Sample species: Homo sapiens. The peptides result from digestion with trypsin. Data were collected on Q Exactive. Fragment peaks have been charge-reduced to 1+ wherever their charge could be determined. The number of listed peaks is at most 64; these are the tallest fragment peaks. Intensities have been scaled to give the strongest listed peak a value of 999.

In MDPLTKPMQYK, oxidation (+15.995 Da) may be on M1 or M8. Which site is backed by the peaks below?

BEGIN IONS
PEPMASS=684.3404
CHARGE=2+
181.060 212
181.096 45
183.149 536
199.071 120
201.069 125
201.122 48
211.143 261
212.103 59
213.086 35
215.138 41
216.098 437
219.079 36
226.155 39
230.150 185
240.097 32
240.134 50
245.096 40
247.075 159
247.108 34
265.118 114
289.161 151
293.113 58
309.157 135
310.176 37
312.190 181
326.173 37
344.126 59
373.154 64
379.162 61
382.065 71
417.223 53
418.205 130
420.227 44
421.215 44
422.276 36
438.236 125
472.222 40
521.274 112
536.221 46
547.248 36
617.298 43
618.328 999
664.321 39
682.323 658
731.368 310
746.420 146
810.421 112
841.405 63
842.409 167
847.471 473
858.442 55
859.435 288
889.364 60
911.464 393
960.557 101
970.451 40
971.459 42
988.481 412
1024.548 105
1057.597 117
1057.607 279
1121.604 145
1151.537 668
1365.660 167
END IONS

The modified site is M8, giving MDPLTKPM[Oxidation]QYK. A modification at M8 accounts for b2+ at 247.075, y5+ at 682.323 and y7+ at 911.464, whereas one at M1 does not.

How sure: 0.99
Peak labels: 219.079 a2+; 247.075 b2+; 310.176 y2+; 344.126 b3+; 420.227 y3-H2O+; 438.236 y3+; 521.274 y4-CH4SO+; 618.328 y5-CH4SO+; 682.323 y5+; 746.420 y6-CH4SO+; 810.421 y6+; 847.471 y7-CH4SO+; 911.464 y7+; 960.557 y8-CH4SO+; 1024.548 y8+; 1057.607 y9-CH4SO+; 1121.604 y9+